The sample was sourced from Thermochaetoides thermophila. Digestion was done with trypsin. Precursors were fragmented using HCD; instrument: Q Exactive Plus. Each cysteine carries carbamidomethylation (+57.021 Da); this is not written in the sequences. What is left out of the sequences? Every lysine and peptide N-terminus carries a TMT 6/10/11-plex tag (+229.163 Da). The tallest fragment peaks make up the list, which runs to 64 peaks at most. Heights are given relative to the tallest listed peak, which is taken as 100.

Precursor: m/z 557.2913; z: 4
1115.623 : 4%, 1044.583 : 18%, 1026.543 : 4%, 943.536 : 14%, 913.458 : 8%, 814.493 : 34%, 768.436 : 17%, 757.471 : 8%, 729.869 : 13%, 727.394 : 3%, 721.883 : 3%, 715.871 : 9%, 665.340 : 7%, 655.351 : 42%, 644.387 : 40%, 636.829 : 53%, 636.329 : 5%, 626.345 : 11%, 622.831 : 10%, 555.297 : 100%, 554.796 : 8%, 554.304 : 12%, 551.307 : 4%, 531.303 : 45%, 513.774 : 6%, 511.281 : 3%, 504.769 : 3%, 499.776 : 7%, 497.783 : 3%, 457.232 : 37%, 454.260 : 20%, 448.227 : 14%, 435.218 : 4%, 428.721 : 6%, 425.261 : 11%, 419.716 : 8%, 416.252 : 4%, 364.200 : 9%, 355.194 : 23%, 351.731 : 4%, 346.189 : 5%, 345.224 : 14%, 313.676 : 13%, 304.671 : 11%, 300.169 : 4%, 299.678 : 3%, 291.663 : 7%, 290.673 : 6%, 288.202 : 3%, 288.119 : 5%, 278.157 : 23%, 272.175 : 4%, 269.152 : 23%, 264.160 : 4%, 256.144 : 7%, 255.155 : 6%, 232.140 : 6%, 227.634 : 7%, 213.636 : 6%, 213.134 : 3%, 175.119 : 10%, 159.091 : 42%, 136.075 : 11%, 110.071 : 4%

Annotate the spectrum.
175.119 → y1
288.202 → y2
425.261 → y3
213.134 → y3^2+
554.304 → y4
655.351 → y5
768.436 → y6
351.731 → b2^2+
416.252 → b3^2+
497.783 → b4^2+
555.297 → b5^2+
636.829 → b6^2+
729.869 → b7^2+
110.071 → immonium H
136.075 → immonium Y
159.091 → immonium W

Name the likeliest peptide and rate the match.
KDEYDYWLTEHLR, good
Probable co-eluting peptide: SHTATEGLLWLGR (3+), giving y2 232.140, y3 345.224, b2 454.260, y4 531.303, b4 626.345, y5 644.387, b5 727.394, y6 757.471, y7 814.493, b7 913.458, y8 943.536, b8 1026.543, y9 1044.583, y10 1115.623